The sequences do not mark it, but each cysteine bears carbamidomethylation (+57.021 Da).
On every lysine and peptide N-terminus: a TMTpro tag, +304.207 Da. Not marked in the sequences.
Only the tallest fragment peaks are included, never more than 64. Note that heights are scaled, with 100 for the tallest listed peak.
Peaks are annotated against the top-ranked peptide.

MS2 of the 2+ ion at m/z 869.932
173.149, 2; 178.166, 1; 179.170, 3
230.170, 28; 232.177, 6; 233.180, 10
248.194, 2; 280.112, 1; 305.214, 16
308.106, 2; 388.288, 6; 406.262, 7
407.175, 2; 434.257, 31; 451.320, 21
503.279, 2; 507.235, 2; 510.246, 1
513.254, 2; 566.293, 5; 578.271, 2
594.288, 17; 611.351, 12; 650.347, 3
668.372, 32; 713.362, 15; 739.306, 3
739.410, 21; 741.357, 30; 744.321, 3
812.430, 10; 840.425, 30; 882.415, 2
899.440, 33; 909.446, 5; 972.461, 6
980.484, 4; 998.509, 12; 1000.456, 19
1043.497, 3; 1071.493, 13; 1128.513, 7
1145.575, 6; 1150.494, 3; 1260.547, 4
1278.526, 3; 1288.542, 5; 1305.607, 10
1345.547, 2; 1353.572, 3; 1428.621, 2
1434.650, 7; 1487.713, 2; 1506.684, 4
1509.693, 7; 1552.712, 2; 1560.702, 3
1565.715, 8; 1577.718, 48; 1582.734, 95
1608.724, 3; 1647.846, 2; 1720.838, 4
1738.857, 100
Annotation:
mz,ion
451.320,y1 +K
611.351,y2 +C
668.372,y3 +G
739.410,y4 +A
899.440,y5 +C
998.509,y6 +V
1145.575,y7 +F
1305.607,y8 +C
434.257,b1 +E
594.288,b2 +C
741.357,b3 +F
840.425,b4 +V
1000.456,b5 +C
1071.493,b6 +A
1128.513,b7 +G
1288.542,b8 +C
882.415,y5-NH3
406.262,a1
566.293,a2
713.362,a3
812.430,a4
972.461,a5
1043.497,a6
1260.547,a8
1738.857,p
280.112,int. CF-CO
308.106,int. CF
407.175,int. CFV
305.214,intact tag
Top candidate: ECFVCAGCK
How sure: 0.99
Chemical formula: C61[13C]14H121N15[15N]4O21S3; Calculated mass: 1737.8498 Da; Bond coverage: 8 of 8; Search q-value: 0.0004; Taxon: Python bivittatus; Observed mass: 1737.849 Da

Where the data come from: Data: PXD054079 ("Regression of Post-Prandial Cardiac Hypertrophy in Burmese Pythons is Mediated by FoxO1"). Sampled organism(s): Python bivittatus. Peptides were produced with trypsin as the protease. Instrument used: Q Exactive HF-X. These are deconvoluted peaks, so an ion of higher charge, the precursor included, can appear at its 1+ m/z.